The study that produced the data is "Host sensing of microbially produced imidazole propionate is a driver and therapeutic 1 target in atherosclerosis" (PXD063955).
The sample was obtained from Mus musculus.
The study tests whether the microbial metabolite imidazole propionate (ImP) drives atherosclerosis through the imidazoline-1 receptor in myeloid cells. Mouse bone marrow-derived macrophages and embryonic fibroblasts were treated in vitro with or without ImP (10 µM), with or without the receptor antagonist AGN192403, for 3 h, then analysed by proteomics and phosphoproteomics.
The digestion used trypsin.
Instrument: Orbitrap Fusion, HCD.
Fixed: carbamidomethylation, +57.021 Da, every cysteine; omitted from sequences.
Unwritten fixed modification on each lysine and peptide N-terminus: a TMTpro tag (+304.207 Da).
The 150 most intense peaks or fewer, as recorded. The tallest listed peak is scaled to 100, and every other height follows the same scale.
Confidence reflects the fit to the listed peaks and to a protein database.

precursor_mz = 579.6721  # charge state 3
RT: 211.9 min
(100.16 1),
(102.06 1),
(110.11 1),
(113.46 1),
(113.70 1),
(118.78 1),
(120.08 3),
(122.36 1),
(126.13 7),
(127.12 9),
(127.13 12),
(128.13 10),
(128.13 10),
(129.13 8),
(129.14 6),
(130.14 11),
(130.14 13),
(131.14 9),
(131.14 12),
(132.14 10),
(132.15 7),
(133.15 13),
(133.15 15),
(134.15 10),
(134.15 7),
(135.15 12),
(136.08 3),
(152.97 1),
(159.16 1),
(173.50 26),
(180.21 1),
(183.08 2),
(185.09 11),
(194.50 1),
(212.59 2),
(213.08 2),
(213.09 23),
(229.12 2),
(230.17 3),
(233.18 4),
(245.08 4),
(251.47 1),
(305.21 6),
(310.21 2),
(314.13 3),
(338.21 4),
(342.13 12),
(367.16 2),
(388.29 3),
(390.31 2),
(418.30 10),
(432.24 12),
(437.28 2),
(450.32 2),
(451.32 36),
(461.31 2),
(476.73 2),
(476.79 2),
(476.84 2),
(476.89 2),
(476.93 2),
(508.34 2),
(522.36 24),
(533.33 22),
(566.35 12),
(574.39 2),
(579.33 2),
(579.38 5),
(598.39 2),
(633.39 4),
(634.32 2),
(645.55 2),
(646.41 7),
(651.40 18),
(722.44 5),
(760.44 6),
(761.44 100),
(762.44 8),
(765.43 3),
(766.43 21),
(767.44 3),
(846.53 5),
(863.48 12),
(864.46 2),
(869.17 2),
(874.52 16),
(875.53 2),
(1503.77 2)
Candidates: {"LDLDIPDEAK": 0.99}
Mods: only the fixed ones
Cleavages seen: 9 of 9
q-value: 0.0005
Species: Mus musculus
Precursor neutral mass: 1735.994 Da
Order not shown by the fragments: none
Interpreted peaks:
m/z 102.06: Imm-E
m/z 126.13: reporter ion
m/z 127.12: reporter ion
m/z 127.13: reporter ion
m/z 128.13: reporter ion
m/z 128.13: reporter ion
m/z 129.13: reporter ion
m/z 129.14: reporter ion
m/z 130.14: reporter ion
m/z 130.14: reporter ion
m/z 131.14: reporter ion
m/z 131.14: reporter ion
m/z 132.14: reporter ion
m/z 132.15: reporter ion
m/z 133.15: reporter ion
m/z 133.15: reporter ion
m/z 134.15: reporter ion
m/z 134.15: reporter ion
m/z 135.15: reporter ion
m/z 185.09: int(PD-CO)
m/z 213.09: int(PD)
m/z 229.12: int(DL)
m/z 245.08: int(DE)
m/z 305.21: whole tag
m/z 342.13: int(PDE)
m/z 390.31: a(1)
m/z 418.30: b(1)
m/z 432.24: y(5)²⁺
m/z 451.32: y(1)
m/z 522.36: y(2)
m/z 533.33: b(2)
m/z 633.39: y(3)-H2O
m/z 646.41: b(3)
m/z 651.40: y(3)
m/z 761.44: b(4)
m/z 762.44: b(4) M+1
m/z 766.43: y(4)
m/z 767.44: y(4) M+1
m/z 846.53: a(5)
m/z 863.48: y(5)
m/z 874.52: b(5)
m/z 875.53: b(5) M+1